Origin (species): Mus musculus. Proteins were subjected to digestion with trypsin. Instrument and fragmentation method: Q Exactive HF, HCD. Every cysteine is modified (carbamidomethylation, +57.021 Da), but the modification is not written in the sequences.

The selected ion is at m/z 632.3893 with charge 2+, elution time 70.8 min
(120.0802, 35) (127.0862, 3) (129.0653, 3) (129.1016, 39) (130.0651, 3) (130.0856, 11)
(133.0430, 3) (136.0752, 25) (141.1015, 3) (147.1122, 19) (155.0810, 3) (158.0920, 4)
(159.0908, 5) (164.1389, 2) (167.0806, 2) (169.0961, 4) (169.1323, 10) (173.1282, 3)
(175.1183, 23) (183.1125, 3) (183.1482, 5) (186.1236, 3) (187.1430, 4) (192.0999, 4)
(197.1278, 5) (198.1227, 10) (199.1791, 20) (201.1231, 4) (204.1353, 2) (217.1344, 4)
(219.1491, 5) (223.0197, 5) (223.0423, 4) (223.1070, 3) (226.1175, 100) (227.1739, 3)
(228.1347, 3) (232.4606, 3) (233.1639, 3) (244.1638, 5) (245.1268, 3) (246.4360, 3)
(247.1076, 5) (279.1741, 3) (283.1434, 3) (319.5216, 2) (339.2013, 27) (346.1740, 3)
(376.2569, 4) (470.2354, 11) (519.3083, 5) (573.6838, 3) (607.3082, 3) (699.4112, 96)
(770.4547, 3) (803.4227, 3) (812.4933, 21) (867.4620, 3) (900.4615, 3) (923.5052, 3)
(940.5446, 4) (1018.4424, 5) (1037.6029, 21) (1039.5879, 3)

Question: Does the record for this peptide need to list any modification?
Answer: No modification to report.

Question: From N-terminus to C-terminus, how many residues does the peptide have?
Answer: Its length is 11 residues.

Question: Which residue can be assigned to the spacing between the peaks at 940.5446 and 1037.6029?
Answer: The gap amounts to 97.0583; the matching residue is proline (P) at residue mass 97.0528.

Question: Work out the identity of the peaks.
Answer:
mz,ion
158.0920,y1-NH3
175.1183,y1
199.1791,a2
227.1739,b2
339.2013,int. IPQ
519.3083,y9++
699.4112,y6
812.4933,y7
940.5446,y8
1037.6029,y9

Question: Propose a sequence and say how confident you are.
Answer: LIPQIPISINR (0.98)

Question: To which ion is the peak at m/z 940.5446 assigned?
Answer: m/z 940.5446 is due to y8, that is, the last 8 residues (QIPISINR), charge 1+.

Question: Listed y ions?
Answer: y1, y6, y7, y8 and y9.

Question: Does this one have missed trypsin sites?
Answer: Zero missed sites.